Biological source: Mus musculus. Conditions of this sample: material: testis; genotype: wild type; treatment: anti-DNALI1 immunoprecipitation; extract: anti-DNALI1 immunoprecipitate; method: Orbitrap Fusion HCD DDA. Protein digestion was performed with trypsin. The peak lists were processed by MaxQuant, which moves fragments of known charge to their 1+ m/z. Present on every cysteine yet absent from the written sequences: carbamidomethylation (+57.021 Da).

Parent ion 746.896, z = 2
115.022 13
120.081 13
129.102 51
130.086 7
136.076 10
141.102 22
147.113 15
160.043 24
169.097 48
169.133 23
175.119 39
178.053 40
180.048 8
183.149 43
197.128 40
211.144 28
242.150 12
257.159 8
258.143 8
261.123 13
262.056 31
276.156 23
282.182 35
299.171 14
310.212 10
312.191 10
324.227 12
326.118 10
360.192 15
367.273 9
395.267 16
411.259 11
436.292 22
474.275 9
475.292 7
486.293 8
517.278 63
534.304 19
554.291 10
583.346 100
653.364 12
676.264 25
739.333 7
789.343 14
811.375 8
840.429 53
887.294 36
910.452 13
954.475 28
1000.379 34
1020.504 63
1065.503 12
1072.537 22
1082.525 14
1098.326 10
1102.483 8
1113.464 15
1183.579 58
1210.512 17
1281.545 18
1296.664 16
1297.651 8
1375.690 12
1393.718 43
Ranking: {"VPITQNPCPPLKE": "99%"}
Monoisotopic mass: 1491.7756 Da | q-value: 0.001
Assigned peaks: 169.133 is a2, 197.128 is b2, 258.143 is y2-H2O, 276.156 is y2, 310.212 is b3, 312.191 is internal-PIT, 411.259 is b4, 436.292 is internal-PPLK, 486.293 is y4, 554.291 is internal-PITQN, 583.346 is y5, 653.364 is b6, 840.429 is y7, 910.452 is b8, 954.475 is y8, 1065.503 is y9-NH3, 1082.525 is y9, 1183.579 is y10, 1296.664 is y11, 1393.718 is y12